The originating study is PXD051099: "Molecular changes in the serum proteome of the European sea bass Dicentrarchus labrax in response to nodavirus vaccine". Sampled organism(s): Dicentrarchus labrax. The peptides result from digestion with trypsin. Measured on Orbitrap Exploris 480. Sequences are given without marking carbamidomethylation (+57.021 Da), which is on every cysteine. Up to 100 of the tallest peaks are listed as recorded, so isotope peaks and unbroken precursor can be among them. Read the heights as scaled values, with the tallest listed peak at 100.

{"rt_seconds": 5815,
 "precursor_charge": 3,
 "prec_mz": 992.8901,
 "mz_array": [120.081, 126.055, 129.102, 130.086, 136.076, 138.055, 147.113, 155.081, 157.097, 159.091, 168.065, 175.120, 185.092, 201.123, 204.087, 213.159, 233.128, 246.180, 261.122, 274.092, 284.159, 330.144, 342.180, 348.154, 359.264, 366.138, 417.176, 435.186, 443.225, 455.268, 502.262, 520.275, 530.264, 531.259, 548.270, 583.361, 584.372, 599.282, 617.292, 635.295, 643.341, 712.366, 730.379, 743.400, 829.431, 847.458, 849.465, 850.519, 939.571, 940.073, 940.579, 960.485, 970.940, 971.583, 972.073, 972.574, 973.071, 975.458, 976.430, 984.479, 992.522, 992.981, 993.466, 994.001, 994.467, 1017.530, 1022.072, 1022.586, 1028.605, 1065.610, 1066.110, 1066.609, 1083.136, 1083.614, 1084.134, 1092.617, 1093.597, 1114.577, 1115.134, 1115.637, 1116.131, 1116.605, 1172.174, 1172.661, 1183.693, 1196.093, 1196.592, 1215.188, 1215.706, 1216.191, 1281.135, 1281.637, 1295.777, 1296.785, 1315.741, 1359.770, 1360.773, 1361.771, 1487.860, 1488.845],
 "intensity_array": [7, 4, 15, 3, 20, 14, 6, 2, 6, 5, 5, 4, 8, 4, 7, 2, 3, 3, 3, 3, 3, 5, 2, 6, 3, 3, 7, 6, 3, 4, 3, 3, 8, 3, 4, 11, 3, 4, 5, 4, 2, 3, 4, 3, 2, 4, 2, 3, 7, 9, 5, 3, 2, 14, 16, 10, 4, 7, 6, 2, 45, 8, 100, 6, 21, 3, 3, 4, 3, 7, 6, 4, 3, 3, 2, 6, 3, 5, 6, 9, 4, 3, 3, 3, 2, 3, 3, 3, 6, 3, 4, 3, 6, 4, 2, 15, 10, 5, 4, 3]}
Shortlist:
* SPYSLSLVSTPPFIKPGLPYM(ox)VQVLVK (confidence 99%)
Modified residues: oxidation on M21
Mass error: +1.3 ppm
Bond coverage: 14 of 26
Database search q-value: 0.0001
Order not fixed by the main ion series: S1-P2, T10-I14, P16-L18, P19-V24
Marked peaks:
- imm(F), 120.081
- y1-H2O, 129.102
- y1-NH3, 130.086
- imm(Y), 136.076
- y1, 147.113
- internal PG, 155.081
- a2, 157.097
- b2, 185.092
- internal SL, 201.123
- internal LV, 213.159
- internal PY-CO, 233.128
- y2, 246.180
- internal PY, 261.122
- b3-H2O, 330.144
- internal PPF, 342.180
- b3, 348.154
- y3, 359.264
- b4-H2O, 417.176
- b4, 435.186
- internal TPPF, 443.225
- a5, 520.275
- b5-H2O, 530.264
- b5, 548.270
- internal PPFIK, 583.361
- b6-H2O, 617.292
- b6, 635.295
- b7-H2O, 730.379
- b8-H2O, 829.431
- b8, 847.458
- b16-NH3++, 849.465
- b10-H2O, 1017.530
- y18++, 1022.072
- y9-CH4SO, 1028.605
- y19++, 1065.610
- y19++ isotope, 1066.110
- y19++ 2nd isotope, 1066.609
- y20-CH4SO++, 1083.136
- y9, 1092.617
- b11-H2O, 1114.577
- y20++, 1115.134
- y20++ isotope, 1115.637
- y20++ 2nd isotope, 1116.131
- y22++, 1215.188
- y12-CH4SO, 1295.777
- y12-CH4SO isotope, 1296.785
- y12, 1359.770
- y12 isotope, 1360.773
- y12 2nd isotope, 1361.771
- y13, 1487.860